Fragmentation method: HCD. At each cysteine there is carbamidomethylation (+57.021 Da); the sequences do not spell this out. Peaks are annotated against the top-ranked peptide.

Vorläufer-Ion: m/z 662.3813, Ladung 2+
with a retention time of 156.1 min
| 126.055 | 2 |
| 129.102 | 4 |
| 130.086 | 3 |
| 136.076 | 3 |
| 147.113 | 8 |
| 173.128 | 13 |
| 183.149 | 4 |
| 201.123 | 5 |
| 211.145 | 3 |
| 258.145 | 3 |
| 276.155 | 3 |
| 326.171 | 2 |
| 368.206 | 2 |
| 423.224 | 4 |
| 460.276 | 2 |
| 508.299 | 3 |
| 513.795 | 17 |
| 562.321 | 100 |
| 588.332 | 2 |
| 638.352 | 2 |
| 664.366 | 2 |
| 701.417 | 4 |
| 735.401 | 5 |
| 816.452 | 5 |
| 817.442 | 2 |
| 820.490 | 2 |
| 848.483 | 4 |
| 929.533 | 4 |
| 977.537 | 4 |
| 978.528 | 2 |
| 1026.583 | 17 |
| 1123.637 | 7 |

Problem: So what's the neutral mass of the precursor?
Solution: 1322.748 Da; that is (m/z − 1.00728) times 2.

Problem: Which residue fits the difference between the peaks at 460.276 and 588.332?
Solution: With a residue mass of 128.059, glutamine (Q) matches the gap of 128.056.

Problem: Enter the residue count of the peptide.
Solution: Peptide length = 12 residues.

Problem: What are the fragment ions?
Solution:
129.102,y1-H2O+
130.086,y1-NH3+
147.113,y1+
173.128,a2+
183.149,internal LP-CO
201.123,b2+
211.145,internal LP
258.145,y2-H2O+
276.155,y2+
326.171,internal PLD
423.224,internal PPLD
460.276,y4+
513.795,y9++
562.321,y10++
588.332,y5+
638.352,internal PLDLQA
664.366,internal PPLDLQ
701.417,y6+
816.452,y7+
929.533,y8+
1026.583,y9+
1123.637,y10+

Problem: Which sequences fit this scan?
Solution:
- SLPPLDLQALEK 0.99

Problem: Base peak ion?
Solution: The m/z 562.321 peak is y10++, meaning the last 10 residues (PPLDLQALEK), charge 2+.

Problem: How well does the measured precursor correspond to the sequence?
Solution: Theoretical m/z 662.3796; mass error +2.6 ppm.

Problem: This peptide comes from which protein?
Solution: Pyruvate carboxylase, mitochondrial (PC, P11498), residues 981 to 992.

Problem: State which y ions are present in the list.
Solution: y1, y2, y4, y5, y6, y7, y8, y9 and y10.